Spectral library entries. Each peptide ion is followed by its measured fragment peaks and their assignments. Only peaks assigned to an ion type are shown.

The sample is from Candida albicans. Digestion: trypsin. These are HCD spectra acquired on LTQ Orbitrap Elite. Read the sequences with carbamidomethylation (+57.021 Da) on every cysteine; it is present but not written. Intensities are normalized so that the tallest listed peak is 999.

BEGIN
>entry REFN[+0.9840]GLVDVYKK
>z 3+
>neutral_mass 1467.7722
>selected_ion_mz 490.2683
m/z (Th)   I          label
120.082    753        Imm-F
129.103    999        y1-H2O
130.087    239        y1-NH3
136.077    527        Imm-Y
147.114    401        y1
275.208    143        y2
438.274    141        y3
537.344    94         y4
548.246    207        b4
605.271    612        b5
652.370    332        y5
690.361    229        a6
718.356    395        b6
751.444    131        y6
END
Match confidence: 0.95

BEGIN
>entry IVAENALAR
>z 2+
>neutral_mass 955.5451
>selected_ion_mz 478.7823
m/z (Th)   I          label
102.056    29         Imm-E
143.119    35         internal-VA-CO
158.093    32         y1-NH3
171.114    48         internal-VA
173.093    35         internal-AE-CO
175.120    164        y1
185.166    676        a2
201.089    44         internal-AE
213.161    211        b2
229.131    33         y2-NH3
246.158    34         y2
284.197    29         b3
315.132    60         internal-AEN
359.242    39         y3
386.169    65         internal-AENA
430.280    44         y4
544.324    179        y5
673.366    144        y6
727.383    31         y7-NH3
744.404    999        y7
843.472    192        y8
END
Match confidence: 0.99

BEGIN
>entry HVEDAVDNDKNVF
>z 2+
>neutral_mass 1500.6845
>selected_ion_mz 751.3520
m/z (Th)   I          label
110.072    999        Imm-H
120.082    269        Imm-F
209.141    945        a2
237.136    877        b2
344.147    494        internal-VED
348.167    145        b3-H2O
481.207    143        b4
552.245    218        b5
610.276    156        b11-H2O++
610.772    216        b11-NH3++
619.279    242        b11++
651.315    271        b6
668.816    112        b12++
669.314    118        b12++ isotope
766.340    158        b7
995.412    223        b9
END
Match confidence: 0.99